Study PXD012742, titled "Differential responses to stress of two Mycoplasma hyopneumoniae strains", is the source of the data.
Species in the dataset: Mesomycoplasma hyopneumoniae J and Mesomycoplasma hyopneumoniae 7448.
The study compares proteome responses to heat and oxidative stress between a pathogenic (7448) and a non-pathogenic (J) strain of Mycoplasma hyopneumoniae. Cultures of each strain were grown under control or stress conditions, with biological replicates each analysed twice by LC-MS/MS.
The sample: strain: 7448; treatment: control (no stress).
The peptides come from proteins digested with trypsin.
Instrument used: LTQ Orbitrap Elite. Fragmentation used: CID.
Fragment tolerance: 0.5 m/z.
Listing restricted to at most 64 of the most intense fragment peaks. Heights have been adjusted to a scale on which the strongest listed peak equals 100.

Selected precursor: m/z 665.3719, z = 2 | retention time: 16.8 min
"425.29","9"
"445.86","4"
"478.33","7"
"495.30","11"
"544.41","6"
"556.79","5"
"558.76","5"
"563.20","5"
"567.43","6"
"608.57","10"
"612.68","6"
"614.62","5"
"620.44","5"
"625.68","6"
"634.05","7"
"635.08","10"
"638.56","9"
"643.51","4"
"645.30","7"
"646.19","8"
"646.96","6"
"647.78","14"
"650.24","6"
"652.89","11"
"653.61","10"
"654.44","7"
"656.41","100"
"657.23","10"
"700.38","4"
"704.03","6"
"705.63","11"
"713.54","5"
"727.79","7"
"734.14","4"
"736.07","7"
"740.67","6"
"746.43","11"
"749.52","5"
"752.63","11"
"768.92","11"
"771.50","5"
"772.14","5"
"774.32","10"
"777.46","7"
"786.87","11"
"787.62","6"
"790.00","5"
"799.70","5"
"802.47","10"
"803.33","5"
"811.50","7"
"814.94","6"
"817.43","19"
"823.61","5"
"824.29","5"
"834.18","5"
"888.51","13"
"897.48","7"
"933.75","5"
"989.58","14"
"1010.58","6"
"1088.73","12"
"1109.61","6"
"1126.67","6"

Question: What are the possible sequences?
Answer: QIVTAASDGAIVGK - 0.99

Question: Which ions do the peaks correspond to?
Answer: b4-NH3 at 425.29 | b5-H2O at 495.30 | y6 at 544.41 | b6-NH3 at 567.43 | precursor-H2O^2 at 656.41 | y8 at 746.43 | y9 at 817.43 | y10 at 888.51 | b10-NH3 at 897.48 | y11 at 989.58 | b11-NH3 at 1010.58 | y12 at 1088.73 | b12-NH3 at 1109.61 | b12 at 1126.67

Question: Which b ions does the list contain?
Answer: b12.

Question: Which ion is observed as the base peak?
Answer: The peak at m/z 656.41 comes from precursor-H2O^2, that is, the whole peptide after loss of water.

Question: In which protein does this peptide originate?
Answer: Thioredoxin reductase (trxB, Q4AAN2, Mesomycoplasma hyopneumoniae), residues 285 to 298.